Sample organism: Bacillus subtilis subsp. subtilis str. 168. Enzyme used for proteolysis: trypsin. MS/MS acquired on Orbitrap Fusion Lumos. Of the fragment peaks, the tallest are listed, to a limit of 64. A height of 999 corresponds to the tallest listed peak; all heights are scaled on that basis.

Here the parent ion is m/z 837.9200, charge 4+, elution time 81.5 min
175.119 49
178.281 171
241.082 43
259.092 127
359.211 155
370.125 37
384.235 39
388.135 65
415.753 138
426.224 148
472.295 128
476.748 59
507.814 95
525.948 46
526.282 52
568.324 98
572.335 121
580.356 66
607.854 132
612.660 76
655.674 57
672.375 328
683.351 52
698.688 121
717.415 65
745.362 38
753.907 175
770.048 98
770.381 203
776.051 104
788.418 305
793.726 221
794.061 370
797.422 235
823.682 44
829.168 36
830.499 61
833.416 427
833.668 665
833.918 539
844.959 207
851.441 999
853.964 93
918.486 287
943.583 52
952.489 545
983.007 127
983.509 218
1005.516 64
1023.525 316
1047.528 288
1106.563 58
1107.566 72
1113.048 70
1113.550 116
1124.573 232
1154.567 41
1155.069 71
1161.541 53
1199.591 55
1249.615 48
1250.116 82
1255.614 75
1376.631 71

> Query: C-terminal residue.
R, that is, arginine.

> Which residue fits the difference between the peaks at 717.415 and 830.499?
Gap: 113.084 | Match: leucine or isoleucine (L/I) | Residue mass: 113.084

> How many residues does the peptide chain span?
The peptide is 29 residues long.

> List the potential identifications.
- RNIPVHILAEAEYSIEEEMTATPADFFVR: 99%

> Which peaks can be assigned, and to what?
175.119 (y1), 241.082 (internal EE-H2O), 259.092 (internal EE), 359.211 (b6^2), 370.125 (internal EEE-H2O), 384.235 (b3), 388.135 (internal EEE), 415.753 (b7^2), 426.224 (y7^2), 472.295 (b8^2), 476.748 (y8^2), 507.814 (b9^2), 568.324 (y4), 572.335 (b10^2), 580.356 (b5), 607.854 (b11^2), 612.660 (b16^3), 655.674 (b17^3), 672.375 (b12^2), 683.351 (y5), 698.688 (b18^3), 717.415 (b6), 753.907 (b13^2), 770.381 (y27^4), 776.051 (b20^3), 788.418 (b14-H2O^2), 797.422 (b14^2), 830.499 (b7), 833.416 (b22^3), 833.668 (p-NH3^4), 833.918 (p-NH3^4 M+1), 844.959 (b15-H2O^2), 851.441 (y7), 853.964 (b15^2), 918.486 (b16^2), 943.583 (b8), 952.489 (y8), 983.007 (b17^2), 983.509 (b17^2 M+1), 1005.516 (y9-H2O), 1023.525 (y9), 1047.528 (b18^2), 1106.563 (y10-H2O), 1107.566 (y10-H2O M+1), 1113.048 (b19^2), 1113.550 (b19^2 M+1), 1124.573 (y10), 1154.567 (b20-H2O^2), 1155.069 (b20-NH3^2), 1249.615 (b22^2), 1250.116 (b22^2 M+1), 1255.614 (y11), 1376.631 (y24-NH3^2)